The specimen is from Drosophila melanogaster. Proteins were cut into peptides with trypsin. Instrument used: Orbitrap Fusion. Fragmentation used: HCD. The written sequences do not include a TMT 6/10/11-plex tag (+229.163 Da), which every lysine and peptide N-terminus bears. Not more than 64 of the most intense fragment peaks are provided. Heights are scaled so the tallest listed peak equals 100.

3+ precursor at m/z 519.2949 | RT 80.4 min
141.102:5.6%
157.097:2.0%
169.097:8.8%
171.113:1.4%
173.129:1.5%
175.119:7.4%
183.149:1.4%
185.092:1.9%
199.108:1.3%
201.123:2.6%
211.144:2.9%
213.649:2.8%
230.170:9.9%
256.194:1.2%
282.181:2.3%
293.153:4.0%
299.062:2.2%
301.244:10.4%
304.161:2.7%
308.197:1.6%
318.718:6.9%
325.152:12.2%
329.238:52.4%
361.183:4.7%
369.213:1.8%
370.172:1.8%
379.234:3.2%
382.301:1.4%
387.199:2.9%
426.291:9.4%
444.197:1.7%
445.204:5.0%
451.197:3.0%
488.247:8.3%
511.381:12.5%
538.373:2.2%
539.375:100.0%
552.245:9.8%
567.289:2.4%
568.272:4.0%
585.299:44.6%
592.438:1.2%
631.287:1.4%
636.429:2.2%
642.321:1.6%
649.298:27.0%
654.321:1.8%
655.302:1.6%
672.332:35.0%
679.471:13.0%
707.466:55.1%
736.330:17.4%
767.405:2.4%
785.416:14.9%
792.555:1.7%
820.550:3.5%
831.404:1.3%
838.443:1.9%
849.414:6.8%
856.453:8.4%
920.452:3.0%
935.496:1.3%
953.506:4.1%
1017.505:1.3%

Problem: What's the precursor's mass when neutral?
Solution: Using (m/z − 1.00728) × 3, the mass is 1554.863 Da.

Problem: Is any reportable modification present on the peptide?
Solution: Yes. To report: oxidation on M10.

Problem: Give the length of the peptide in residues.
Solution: 12 residues in total.

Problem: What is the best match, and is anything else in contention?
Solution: VPLPALSPTM[Oxidation]ER
Est. probability: 99%

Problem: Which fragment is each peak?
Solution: 141.102 internal-PA-CO, 157.097 internal-SP-CO, 169.097 internal-PA, 171.113 internal-PT-CO, 173.129 internal-LS-CO, 175.119 y1, 183.149 internal-PL-CO, 185.092 internal-SP, 199.108 internal-PT, 201.123 internal-LS, 211.144 internal-PL, 230.170 whole tag, 282.181 internal-LPA, 293.153 y5-CH4SO²⁺, 301.244 a1, 304.161 y2, 308.197 internal-PLP, 325.152 y5²⁺, 329.238 b1, 369.213 internal-PALS, 379.234 internal-PLPA, 387.199 y3-CH4SO, 426.291 b2, 451.197 y3, 488.247 y4-CH4SO, 511.381 a3, 539.375 b3, 552.245 y4, 585.299 y5-CH4SO, 631.287 y5-H2O, 636.429 b4, 649.298 y5, 672.332 y6-CH4SO, 679.471 a5, 707.466 b5, 736.330 y6, 785.416 y7-CH4SO, 792.555 a6, 820.550 b6, 831.404 y7-H2O, 849.414 y7, 856.453 y8-CH4SO, 920.452 y8, 953.506 y9-CH4SO, 1017.505 y9